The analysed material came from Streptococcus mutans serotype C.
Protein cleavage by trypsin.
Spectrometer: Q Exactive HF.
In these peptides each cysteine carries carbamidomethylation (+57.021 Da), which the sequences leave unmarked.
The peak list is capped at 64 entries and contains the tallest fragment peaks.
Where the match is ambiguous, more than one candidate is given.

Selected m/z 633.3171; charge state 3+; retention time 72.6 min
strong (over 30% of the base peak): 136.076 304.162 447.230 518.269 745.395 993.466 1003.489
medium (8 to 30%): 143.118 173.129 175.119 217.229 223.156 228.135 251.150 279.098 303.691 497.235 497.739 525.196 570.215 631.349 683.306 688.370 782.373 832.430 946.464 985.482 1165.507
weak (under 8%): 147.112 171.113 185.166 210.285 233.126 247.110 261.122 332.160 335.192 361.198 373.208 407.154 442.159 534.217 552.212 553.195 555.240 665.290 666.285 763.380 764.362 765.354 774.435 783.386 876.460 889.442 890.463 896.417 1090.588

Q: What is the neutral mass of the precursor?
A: In daltons, 1896.929, from (m/z − 1.00728) × 3.

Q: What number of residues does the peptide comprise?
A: 19 residues long.

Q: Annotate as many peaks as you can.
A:
- y(1), 175.119
- y(4), 447.230
- y(5), 518.269
- y(6), 631.349
- y(7), 688.370
- y(8), 745.395
- y(8) 2+, 373.208
- y(9), 832.430
- y(10), 889.442
- y(11), 946.464
- y(12), 1003.489
- b(3), 407.154
- b(4), 570.215
- b(5), 683.306
- b(6), 782.373
- y(12)-H2O, 985.482
- b(4)-H2O, 552.212
- b(4)-NH3, 553.195
- b(5)-H2O, 665.290
- b(5)-NH3, 666.285
- b(6)-H2O, 764.362
- b(6)-NH3, 765.354
- int(IG-CO), 143.118
- int(IG), 171.113
- int(IGG), 228.135
- int(YD), 279.098
- int(YDY), 442.159
- int(YDYI), 555.240
- imm Y, 136.076

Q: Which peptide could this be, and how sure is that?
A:
  QYDYIVIGGGSGGIASANR, probability 99%